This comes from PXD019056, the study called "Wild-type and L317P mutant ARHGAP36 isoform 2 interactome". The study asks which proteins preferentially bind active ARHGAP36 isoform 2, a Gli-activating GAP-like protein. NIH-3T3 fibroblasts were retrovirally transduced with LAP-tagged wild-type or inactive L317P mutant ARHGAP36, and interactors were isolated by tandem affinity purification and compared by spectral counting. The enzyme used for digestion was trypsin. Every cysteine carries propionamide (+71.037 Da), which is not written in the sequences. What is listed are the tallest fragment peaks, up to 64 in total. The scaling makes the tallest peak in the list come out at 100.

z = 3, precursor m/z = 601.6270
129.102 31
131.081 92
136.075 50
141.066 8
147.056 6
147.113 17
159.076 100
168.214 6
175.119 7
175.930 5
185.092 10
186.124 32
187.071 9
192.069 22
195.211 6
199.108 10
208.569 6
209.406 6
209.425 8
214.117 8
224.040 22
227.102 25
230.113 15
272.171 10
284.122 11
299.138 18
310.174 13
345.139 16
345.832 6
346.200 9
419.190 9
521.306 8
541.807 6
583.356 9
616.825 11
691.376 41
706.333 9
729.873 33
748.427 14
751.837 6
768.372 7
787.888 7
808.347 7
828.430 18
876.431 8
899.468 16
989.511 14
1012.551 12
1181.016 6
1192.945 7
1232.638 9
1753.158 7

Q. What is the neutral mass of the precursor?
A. It is 1801.859 Da, since (m/z − 1.00728) × 3 gives that value.

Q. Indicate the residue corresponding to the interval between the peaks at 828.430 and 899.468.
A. A gap of 71.038 fits alanine (A), residue mass 71.037.

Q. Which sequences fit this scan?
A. SAADPEGYLAHPVNAYK
Posterior probability: 0.99

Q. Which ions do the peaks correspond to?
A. 129.102 = y1-H2O+; 131.081 = a2+; 136.075 = Imm-Y; 141.066 = b2-H2O+; 147.113 = y1+; 159.076 = b2+; 186.124 = int(VN-CO); 187.071 = int(AD); 199.108 = int(PE-CO); 214.117 = int(VN); 227.102 = int(PE); 230.113 = b3+; 284.122 = int(ADP); 310.174 = y2+; 345.139 = b4+; 616.825 = y11++; 691.376 = y6+; 729.873 = y13++; 828.430 = y7+; 899.468 = y8+; 1012.551 = y9+; 1232.638 = y11+

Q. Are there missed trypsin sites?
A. Zero.

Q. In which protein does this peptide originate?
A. Prolyl 4-hydroxylase subunit alpha-2 (P4ha2, Q60716), residues 74 to 90.

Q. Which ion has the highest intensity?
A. m/z 159.076 corresponds to b2+, i.e. the first 2 residues (SA), charge 1+.

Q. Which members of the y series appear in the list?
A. y1, y2, y6, y7, y8, y9, y11 and y13.